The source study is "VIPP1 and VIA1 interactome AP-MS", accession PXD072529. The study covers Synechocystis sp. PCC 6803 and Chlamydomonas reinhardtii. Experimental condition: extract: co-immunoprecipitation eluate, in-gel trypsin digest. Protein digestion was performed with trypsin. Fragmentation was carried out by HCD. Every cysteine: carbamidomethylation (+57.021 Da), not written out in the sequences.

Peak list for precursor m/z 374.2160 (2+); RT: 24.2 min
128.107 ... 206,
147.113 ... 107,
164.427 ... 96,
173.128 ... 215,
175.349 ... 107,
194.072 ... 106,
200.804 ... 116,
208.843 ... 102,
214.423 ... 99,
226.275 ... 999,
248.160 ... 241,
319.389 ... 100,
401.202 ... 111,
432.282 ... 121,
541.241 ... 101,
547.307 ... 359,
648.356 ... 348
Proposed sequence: VTDAITK [high]
Monoisotopic mass: 746.4174 Da
Error: +0.0 ppm
Share of listed intensity explained: 43%
Backbone bonds with an ion: 5 of 6
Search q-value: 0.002
From protein: phosphoribosylformylglycinamidine synthase (CHLRE_08g364800v5, A8J3Y6)
Residues: 110-116
Protein's organism: Chlamydomonas reinhardtii
Neutral mass: 746.417 Da
Stretches of unproven order: A4-I5
Interpreted peaks:
m/z 547.307: y5
m/z 648.356: y6
m/z 248.160: y2
m/z 173.128: a2
m/z 432.282: y4
m/z 401.202: int(TDAI)
m/z 147.113: y1